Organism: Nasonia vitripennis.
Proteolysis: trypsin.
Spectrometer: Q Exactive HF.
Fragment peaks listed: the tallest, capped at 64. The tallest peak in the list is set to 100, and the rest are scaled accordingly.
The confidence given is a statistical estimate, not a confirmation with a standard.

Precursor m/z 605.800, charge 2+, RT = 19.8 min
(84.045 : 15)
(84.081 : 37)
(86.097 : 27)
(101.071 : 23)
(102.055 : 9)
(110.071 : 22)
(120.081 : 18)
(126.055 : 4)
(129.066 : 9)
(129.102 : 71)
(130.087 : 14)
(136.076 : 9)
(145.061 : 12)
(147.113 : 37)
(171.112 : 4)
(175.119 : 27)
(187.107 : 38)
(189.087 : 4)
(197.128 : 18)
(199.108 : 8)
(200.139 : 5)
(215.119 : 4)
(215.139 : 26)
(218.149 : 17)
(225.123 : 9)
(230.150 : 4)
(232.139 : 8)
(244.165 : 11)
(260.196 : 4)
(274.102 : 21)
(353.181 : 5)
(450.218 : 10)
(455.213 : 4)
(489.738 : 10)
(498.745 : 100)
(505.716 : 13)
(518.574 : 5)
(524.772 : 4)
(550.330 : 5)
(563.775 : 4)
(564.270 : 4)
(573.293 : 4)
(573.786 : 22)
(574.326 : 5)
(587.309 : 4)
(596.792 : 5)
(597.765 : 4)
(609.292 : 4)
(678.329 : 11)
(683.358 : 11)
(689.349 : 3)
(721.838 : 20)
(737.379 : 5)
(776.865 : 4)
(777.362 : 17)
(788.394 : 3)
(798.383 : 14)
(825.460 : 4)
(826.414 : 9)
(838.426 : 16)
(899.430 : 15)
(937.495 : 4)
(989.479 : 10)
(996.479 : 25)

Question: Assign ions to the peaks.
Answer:
| m/z | ion |
|---|---|
| 84.045 | E-H2O immonium |
| 84.081 | K-NH3 immonium |
| 102.055 | E immonium |
| 120.081 | F immonium |
| 129.102 | y1-H2O |
| 130.087 | y1-NH3 |
| 145.061 | b2 |
| 147.113 | y1 |
| 200.139 | y2-H2O |
| 218.149 | y2 |
| 274.102 | b3 |
| 524.772 | y9-H2O^2 |
| 596.792 | parent-H2O^2 |
| 609.292 | y5 |
| 737.379 | y6 |
| 838.426 | y7 |
| 937.495 | y8 |

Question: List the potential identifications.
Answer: SGEVTKFDEAK
Confidence in the match: 99%
Apparently also in the isolation window: DVPTDNSHIGR, 2+, precursor 605.79. Ions: y1 175.119, y2 232.139, y6 683.358, y7 798.383, y8 899.430, y9 996.479